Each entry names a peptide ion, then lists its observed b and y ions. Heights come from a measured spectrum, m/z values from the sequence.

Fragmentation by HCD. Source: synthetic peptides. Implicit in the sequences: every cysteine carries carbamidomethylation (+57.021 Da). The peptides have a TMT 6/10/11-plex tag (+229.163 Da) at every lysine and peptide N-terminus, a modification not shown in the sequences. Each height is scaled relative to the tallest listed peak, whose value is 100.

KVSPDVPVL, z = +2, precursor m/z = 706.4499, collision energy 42
231.170 4 y2
328.223 6 y3
493.308 100 b5²⁺
542.842 9 b6²⁺
587.428 7 b1
591.368 5 b7²⁺
686.497 3 b2
773.529 3 b3
985.608 18 b5
1084.677 2 b6

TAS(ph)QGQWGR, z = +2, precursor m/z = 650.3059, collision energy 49
175.119 100 y1
232.140 36 y2
331.218 74 b1
402.255 43 b2
418.220 27 y3
546.278 6 y4
569.253 9 b3
603.300 24 y5
731.358 9 y6

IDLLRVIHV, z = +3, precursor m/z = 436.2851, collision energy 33
118.086 9 y1
255.145 12 y2
343.254 2 b1
368.229 1 y3
420.779 30 b5²⁺
425.287 9 y7²⁺
458.281 28 b2
470.313 40 b6²⁺
526.855 100 b7²⁺
571.365 7 b3
595.385 42 b8²⁺
623.399 1 y5
684.449 2 b4
964.594 1 y8
1052.703 2 b7

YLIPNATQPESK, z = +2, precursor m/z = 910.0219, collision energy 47
376.276 8 y1
393.234 100 b1
463.308 12 y2
506.318 44 b2
619.402 9 b3
689.403 14 y4

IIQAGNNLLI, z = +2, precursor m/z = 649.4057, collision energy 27
245.186 67 y2
343.254 6 b1
456.338 17 b2
584.397 39 b3
655.434 22 b4
712.456 11 b5
826.498 22 b6
940.541 100 b7
1053.625 100 b8

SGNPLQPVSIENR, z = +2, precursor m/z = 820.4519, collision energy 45
175.119 28 y1
289.162 31 y2
317.202 19 b1
374.224 21 b2
418.204 5 y3
488.267 100 b3
531.289 4 y4
585.319 20 b4
618.321 7 y5
698.403 22 b5
717.389 2 y6
814.442 19 y7
826.462 17 b6
942.500 3 y8
1055.584 1 y9
1152.637 7 y10
1323.702 1 y12

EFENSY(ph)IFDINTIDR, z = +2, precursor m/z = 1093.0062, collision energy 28
175.119 75 y1
290.146 16 y2
359.213 41 b1
403.230 7 y3
504.278 9 y4
506.281 24 b2
618.321 20 y5
635.324 33 b3
731.405 100 y6
749.367 22 b4
836.399 7 b5
846.432 16 y7
993.500 18 y8
1079.428 10 b6
1106.584 7 y9
1192.512 13 b7
1339.581 12 b8
1436.646 15 y11
1454.608 51 b9
1550.689 20 y12
1567.692 11 b10
1679.731 8 y13